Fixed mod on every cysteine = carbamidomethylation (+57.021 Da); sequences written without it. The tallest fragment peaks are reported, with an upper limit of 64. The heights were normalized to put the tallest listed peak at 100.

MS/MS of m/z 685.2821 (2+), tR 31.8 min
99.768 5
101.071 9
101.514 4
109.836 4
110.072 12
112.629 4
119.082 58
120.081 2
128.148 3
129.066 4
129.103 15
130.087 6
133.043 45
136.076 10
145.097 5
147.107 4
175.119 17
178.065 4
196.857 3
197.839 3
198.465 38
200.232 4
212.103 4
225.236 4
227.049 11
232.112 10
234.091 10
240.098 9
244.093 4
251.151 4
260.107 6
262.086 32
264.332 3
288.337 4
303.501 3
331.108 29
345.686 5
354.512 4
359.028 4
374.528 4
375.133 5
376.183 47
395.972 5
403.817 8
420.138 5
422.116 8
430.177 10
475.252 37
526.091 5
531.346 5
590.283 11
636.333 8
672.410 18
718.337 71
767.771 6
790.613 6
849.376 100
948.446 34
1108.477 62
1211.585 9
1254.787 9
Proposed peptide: TCCVMGADVGGDK
Match confidence: 99%
Modified residues: only the fixed ones
Error: +1.8 ppm
Explained intensity: 59%
Bond coverage: 7 of 12
Source protein: Calpain catalytic domain-containing protein (A0A5K4F2L7)
Location: 336-348
Species: Schistosoma mansoni
Neutral mass: 1368.550 Da
Annotation:
| m/z | ion |
|---|---|
| 376.18 | y4+ |
| 475.25 | y5+ |
| 590.28 | y6+ |
| 718.34 | y8+ |
| 849.38 | y9+ |
| 948.45 | y10+ |
| 1108.48 | y11+ |
| 262.09 | b2+ |
| 422.12 | b3+ |
| 129.10 | y1-H2O+ |
| 130.09 | y1-NH3+ |
| 234.09 | a2+ |
| 101.07 | internal GA-CO |
| 129.07 | internal GA |
| 232.11 | internal CV-CO |
| 244.09 | internal GAD |
| 260.11 | internal CV |
| 375.13 | internal MGAD |
| 420.14 | internal CCV |
| 133.04 | immonium C(cam) |

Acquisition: The material is from Schistosoma mansoni. Sample conditions: material: esophageal fragment; time: adult, 45 days after mouse infection. Proteins were proteolysed with trypsin.